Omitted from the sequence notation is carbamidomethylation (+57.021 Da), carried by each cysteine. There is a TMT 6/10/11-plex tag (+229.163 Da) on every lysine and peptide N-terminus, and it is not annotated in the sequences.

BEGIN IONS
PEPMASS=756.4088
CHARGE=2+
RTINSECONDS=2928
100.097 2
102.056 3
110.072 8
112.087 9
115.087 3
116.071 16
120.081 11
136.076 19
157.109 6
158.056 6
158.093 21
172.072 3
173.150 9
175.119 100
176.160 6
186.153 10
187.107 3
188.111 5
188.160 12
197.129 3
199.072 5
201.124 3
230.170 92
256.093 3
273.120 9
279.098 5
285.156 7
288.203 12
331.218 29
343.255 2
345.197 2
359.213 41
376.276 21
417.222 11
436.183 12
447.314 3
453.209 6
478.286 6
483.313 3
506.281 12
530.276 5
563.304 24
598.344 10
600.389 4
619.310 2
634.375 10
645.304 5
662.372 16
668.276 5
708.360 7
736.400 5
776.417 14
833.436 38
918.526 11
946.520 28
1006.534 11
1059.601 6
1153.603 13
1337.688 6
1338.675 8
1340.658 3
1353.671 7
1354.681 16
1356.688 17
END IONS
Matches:
* EFGVNGLIYDR	99%
Molecular formula: C66[13C]4H107N16[15N]O20
Theoretical neutral mass: 1510.7983 Da
Source protein: Glycerophosphocholine phosphodiesterase GPCPD1 (Gpcpd1, Q8C0L9)
Residues: 603-613
Order taken from the database: Y9-D10
Peak assignments: 102.06 -> immonium E, 112.09 -> immonium R-NH3, 120.08 -> immonium F, 136.08 -> immonium Y, 157.11 -> y1-H2O, 158.09 -> y1-NH3, 172.07 -> int. NG, 175.12 -> y1, 230.17 -> cleaved tag, 273.12 -> y2-NH3, 279.10 -> int. YD, 285.16 -> int. NGL, 331.22 -> a1, 359.21 -> b1, 436.18 -> y3-NH3, 453.21 -> y3, 478.29 -> a2, 506.28 -> b2, 563.30 -> b3, 634.38 -> a4, 662.37 -> b4, 736.40 -> y6, 776.42 -> b5, 833.44 -> b6, 918.53 -> a7, 946.52 -> b7, 1006.53 -> y9, 1059.60 -> b8, 1153.60 -> y10, 1337.69 -> b10

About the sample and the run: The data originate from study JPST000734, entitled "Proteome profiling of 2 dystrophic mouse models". Sample: Mus musculus. The sample: strain: C57BL/6 background; material: tibialis anterior muscle; health: mixed: healthy and Duchenne muscular dystrophy models; time: 80 weeks of age; multiplexed genotypes: wild type, mdx, mdx52 (3 mice each); fraction: IEF fraction 36. Digestion: trypsin. Acquired on Q Exactive with HCD.